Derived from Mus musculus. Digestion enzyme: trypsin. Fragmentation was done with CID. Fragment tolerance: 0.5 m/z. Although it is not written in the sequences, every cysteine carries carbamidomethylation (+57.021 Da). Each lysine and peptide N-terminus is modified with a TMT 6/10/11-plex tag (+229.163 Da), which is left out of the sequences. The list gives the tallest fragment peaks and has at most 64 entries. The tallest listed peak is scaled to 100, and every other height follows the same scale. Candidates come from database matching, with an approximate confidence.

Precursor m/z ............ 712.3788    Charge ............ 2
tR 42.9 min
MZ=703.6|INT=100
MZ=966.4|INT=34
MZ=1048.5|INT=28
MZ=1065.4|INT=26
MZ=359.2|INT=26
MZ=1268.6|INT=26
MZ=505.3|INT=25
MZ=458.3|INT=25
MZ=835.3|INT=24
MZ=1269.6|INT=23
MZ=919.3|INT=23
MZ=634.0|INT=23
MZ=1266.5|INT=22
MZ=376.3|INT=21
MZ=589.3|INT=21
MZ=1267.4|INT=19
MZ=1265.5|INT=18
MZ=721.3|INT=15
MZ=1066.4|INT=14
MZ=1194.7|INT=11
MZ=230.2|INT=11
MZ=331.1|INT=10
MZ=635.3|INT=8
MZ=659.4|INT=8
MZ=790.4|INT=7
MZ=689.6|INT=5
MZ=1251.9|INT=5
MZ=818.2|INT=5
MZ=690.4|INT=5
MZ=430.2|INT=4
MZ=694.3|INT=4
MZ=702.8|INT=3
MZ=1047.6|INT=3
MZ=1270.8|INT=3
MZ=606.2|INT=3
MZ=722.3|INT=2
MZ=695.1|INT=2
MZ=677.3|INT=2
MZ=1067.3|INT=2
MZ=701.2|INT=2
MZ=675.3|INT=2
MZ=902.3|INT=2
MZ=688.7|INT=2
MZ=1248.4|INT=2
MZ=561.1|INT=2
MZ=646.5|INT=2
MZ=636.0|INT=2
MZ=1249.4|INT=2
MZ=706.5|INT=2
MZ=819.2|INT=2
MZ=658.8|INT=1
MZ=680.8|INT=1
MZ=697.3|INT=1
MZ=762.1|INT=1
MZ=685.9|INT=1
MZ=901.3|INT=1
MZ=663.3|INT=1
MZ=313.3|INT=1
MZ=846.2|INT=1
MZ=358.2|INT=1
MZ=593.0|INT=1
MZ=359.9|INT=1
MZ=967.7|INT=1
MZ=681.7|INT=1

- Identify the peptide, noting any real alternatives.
  EVMNSEEK [confident]

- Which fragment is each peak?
  parent-18(2+) (703.6), y(6) (966.4), b(7) (1048.5), y(7) (1065.4), b(1) (359.2), y(2) (505.3), b(2) (458.3), y(5) (835.3), b(6) (919.3), y(1) (376.3), b(3) (589.3), y(4) (721.3), y(7) 13C (1066.4), a(1) (331.1), b(5) (790.4), a(2) (430.2), y(4) 13C (722.3), a(4) (675.3), b(6)-17 (902.3)

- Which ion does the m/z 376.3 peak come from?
  The peak at m/z 376.3 is y(1): the last residue (K), charge 1+.

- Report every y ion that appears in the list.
  y1, y2, y4, y5, y6 and y7.